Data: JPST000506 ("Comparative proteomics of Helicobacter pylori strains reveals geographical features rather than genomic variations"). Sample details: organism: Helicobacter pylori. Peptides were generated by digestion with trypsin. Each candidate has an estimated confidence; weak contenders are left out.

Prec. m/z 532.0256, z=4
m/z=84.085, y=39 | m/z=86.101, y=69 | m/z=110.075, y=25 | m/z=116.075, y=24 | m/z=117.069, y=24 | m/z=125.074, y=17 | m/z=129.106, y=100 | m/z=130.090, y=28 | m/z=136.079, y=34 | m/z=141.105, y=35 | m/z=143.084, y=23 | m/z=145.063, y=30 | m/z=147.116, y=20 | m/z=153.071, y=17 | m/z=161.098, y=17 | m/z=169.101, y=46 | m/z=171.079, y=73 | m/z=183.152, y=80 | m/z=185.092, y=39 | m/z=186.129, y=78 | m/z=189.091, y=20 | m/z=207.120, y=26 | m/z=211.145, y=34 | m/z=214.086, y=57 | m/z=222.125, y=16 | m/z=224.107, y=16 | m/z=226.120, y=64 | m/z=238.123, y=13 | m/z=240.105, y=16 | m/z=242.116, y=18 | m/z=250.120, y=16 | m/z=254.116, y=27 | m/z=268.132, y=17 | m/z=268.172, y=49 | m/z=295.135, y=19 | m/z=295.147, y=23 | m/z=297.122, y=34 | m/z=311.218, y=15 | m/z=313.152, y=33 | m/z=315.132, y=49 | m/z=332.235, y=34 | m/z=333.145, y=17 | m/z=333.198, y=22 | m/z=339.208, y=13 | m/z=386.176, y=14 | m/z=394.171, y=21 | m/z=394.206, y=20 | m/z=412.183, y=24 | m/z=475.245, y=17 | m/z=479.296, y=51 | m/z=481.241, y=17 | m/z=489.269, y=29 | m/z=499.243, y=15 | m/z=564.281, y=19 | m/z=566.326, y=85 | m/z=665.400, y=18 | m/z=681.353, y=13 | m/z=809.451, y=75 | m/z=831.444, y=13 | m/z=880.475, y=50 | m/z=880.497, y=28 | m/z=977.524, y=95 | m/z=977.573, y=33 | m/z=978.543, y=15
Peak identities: b2 at 145.06; y1 at 147.12; b3-H2O at 214.09; internal PAG at 226.12; internal PAGS at 313.15; b4-H2O at 315.13; y3 at 332.24; b4 at 333.15; y6 2+ at 333.20; b5-H2O at 412.18; y4 at 479.30; y10 2+ at 489.27; y5 at 566.33; y6 at 665.40; y8 at 809.45; y9 at 880.50; y10 at 977.52
Suggested sequence: SGSTPLGASTSTTPAGSVSFGKK (90%)
Modified residues: none; Chemical formula: C90H149N25O34; Theoretical neutral mass: 2124.0699 Da; Intensity explained: 35%; Measured neutral mass: 2124.073 Da; Order taken from the database: S1-G2, S3-T4, P5-T13, G16-S17, G21-K22